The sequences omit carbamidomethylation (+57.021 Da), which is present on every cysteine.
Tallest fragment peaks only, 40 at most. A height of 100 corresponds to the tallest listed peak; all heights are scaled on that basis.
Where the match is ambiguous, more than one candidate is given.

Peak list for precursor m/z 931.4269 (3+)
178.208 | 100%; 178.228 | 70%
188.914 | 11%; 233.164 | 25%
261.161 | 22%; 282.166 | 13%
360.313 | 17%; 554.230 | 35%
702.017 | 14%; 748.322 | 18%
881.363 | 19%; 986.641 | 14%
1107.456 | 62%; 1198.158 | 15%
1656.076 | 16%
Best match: FILDGK(+114.04)LATMYSSGSPEGGSDSSESR (60%); or another sequence or form (40%)
Matched peaks:
mz,ion
233.164,a2
261.161,b2
554.230,y11++
881.363,y9
1107.456,y11

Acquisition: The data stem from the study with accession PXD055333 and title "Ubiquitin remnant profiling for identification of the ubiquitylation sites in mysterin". This one is from Homo sapiens. Conditions of this sample: strain: HEK293T; material: cells; genotype: mysterin RING finger mutant (H4014N) overexpression; extract: K-ε-GG ubiquitin remnant peptide enrichment. Digestion was done with trypsin. Data were collected with HCD fragmentation on Orbitrap Fusion Lumos.